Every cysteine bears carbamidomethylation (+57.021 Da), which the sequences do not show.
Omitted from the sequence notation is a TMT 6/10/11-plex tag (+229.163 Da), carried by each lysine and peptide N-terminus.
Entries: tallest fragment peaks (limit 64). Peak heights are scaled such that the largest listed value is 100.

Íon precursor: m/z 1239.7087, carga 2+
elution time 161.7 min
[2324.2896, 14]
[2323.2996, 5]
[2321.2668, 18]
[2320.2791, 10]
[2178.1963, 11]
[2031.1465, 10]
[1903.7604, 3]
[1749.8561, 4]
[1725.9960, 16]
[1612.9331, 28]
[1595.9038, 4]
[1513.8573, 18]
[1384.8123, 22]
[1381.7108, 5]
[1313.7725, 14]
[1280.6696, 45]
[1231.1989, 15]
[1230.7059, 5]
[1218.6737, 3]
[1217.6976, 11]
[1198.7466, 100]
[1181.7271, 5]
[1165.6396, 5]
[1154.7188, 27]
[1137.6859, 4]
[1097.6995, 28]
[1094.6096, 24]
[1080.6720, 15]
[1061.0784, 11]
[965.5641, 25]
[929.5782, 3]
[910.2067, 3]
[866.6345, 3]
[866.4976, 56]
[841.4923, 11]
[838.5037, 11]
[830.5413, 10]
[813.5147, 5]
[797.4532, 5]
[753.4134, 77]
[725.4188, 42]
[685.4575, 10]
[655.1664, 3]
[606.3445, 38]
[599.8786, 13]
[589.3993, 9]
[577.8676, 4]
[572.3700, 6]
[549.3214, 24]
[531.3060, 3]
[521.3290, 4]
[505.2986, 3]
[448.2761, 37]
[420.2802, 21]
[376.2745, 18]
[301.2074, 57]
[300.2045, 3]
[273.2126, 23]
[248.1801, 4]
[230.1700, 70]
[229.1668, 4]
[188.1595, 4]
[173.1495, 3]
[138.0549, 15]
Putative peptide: AFTGFIVEADTPGIQIGRK (0.99)
Chemical formula: C108[13C]8H186N26[15N]2O31
Error: -0.8 ppm
Share of listed intensity explained: 84%
Cleavages seen: 14 of 18
Source protein: Medium-chain specific acyl-CoA dehydrogenase, mitochondrial (ACADM, P11310)
Order not shown by the fragments: P12-I14, Q15-I16, G17-R18
Annotation:
y1 376.2745
y3 589.3993
y5 830.5413
y8 1097.6995
y9 1198.7466
y9^2 599.8786
y10 1313.7725
y11 1384.8123
y12 1513.8573
y13 1612.9331
y14 1725.9960
y17 2031.1465
y18 2178.1963
b1 301.2074
b2 448.2761
b3 549.3214
b4 606.3445
b5 753.4134
b6 866.4976
b7 965.5641
b8 1094.6096
b9 1165.6396
b10 1280.6696
b11 1381.7108
y3-NH3 572.3700
y4-NH3 685.4575
y5-NH3 813.5147
y8-NH3 1080.6720
y9-NH3 1181.7271
y13-NH3 1595.9038
a1 273.2126
a2 420.2802
a3 521.3290
a5 725.4188
a6 838.5037
parent-H2O^2 1230.7059
parent-NH3^2 1231.1989
intact tag 230.1700

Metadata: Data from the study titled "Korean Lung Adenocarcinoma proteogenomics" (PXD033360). Material from Homo sapiens was analysed. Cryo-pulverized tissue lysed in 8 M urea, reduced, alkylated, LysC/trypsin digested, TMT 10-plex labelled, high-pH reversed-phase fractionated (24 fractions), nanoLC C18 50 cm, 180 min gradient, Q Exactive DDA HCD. Recorded for this sample: material: lung tissue; clinical group: never-smoker lung adenocarcinoma without EGFR or ALK alteration; extract: tryptic peptides, high-pH reversed-phase fraction, global proteome; fraction: 19. Protease: trypsin. Mass spectrometer: Q Exactive. Fragmentation method: HCD.